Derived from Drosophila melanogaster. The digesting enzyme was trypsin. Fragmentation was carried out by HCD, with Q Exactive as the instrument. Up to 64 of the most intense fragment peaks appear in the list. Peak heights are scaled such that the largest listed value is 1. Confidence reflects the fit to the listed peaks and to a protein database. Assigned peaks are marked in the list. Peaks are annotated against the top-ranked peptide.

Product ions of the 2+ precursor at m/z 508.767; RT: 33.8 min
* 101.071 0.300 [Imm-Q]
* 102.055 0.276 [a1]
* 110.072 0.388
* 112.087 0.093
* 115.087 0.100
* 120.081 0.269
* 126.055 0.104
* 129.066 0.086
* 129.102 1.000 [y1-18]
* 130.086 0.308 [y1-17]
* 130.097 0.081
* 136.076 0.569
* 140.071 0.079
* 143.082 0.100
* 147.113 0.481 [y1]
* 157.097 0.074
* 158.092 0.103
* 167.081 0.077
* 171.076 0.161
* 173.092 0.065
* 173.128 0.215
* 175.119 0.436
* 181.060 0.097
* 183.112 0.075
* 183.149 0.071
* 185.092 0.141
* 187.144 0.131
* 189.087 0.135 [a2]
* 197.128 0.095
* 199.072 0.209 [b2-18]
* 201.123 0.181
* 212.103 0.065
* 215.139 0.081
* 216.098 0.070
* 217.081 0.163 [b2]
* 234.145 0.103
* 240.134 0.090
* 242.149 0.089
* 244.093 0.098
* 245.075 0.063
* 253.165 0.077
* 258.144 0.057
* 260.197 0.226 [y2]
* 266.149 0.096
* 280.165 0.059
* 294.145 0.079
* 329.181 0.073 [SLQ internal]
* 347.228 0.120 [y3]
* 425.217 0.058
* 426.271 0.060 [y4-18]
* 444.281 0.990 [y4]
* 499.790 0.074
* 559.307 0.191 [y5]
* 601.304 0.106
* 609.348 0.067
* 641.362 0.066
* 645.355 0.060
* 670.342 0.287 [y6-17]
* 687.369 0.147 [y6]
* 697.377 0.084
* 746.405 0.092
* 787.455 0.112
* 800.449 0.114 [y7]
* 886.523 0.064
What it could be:
1. ESLQDPSLK (near certain, 99%)
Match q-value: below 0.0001